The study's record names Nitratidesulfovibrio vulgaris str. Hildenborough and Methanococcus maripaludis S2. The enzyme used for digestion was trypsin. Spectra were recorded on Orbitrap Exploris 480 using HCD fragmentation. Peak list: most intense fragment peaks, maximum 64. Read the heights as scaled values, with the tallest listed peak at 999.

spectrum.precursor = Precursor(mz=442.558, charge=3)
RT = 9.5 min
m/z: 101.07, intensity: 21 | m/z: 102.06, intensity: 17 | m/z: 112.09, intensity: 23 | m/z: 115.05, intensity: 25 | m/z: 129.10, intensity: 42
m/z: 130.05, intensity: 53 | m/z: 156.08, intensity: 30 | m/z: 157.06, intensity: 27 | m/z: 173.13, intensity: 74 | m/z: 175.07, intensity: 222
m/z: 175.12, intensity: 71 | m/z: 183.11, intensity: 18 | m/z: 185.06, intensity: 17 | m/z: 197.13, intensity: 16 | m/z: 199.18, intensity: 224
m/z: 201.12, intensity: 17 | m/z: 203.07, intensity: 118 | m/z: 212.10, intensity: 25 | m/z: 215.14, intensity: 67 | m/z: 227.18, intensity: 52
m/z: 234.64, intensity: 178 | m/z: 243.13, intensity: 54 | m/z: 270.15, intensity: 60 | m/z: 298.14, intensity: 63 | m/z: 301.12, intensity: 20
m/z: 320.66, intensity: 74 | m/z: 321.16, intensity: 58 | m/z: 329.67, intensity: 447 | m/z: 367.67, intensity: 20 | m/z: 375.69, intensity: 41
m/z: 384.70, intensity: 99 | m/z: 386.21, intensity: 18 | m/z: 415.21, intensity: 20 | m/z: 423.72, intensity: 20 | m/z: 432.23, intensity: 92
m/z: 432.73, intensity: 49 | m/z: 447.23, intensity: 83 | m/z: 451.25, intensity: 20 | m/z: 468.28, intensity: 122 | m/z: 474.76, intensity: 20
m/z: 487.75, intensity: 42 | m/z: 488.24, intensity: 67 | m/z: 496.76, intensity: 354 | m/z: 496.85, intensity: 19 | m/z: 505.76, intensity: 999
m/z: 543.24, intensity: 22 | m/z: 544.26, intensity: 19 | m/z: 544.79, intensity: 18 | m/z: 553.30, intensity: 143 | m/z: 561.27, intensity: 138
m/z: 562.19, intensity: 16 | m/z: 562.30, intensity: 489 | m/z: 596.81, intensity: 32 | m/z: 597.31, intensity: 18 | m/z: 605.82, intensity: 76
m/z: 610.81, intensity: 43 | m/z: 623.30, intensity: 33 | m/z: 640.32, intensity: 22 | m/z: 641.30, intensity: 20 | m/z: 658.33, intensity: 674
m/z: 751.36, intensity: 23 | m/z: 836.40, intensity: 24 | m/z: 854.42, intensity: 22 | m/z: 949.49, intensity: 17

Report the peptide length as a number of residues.
It contains 11 residues.

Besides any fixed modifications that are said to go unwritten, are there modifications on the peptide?
The answer is no.

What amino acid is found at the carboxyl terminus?
R, arginine.

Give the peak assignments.
ion	m/z
immonium Q	101.07
immonium E	102.06
immonium R-NH3	112.09
internal SI-CO	173.13
a2	175.07
y1	175.12
internal SI-H2O	183.11
b2-H2O	185.06
internal SI	201.12
b2	203.07
internal IE-CO	215.14
y3^2	234.64
internal IE	243.13
b3-H2O	298.14
internal QGD	301.12
y5^2	320.66
y6-H2O^2	375.69
y6^2	384.70
y7-H2O^2	432.23
y7-NH3^2	432.73
y3-NH3	451.25
y3	468.28
y8-H2O^2	496.76
y8^2	505.76
y9-H2O^2	553.30
y9^2	562.30
y10-H2O^2	596.81
y10-NH3^2	597.31
y10^2	605.82
y5-NH3	623.30
y5	640.32
y6-NH3	751.36

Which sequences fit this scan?
DSIELQGDHRR
How sure: almost certain
Competing matches: none

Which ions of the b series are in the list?
b2.

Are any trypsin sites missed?
Missed cleavage count: 1; located after R10.